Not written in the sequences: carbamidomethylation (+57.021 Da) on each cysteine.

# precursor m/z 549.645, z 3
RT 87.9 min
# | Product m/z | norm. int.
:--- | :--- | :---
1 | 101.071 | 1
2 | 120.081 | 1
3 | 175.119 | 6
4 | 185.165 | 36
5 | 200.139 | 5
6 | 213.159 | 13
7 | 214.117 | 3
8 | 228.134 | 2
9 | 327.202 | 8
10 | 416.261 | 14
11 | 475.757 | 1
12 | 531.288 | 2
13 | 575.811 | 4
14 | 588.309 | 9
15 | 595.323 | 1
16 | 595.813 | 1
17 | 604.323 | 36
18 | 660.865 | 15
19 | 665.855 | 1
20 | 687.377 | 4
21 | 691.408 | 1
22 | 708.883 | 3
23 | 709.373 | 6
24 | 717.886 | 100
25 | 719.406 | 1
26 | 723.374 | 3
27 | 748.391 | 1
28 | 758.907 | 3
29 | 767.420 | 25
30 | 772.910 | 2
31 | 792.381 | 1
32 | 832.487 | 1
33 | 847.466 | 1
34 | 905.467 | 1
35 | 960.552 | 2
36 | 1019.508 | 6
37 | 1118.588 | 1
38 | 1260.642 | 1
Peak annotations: nothing assigned
Candidate: no peptide assigned
Neutral mass: 1645.913 Da

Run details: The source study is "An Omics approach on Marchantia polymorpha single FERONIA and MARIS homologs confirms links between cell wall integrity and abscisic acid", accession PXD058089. Species sampled: Marchantia polymorpha. Experimental condition: run type: fraction series; material: thallus with rhizoids; pooled conditions: Tak-1, Tak-2, Mpfer-1, Mpmri-1; extract: strong cation exchange fractionation; fraction: SCX fraction 7. The peptides come from proteins digested with trypsin. Acquired on Q Exactive Plus with HCD.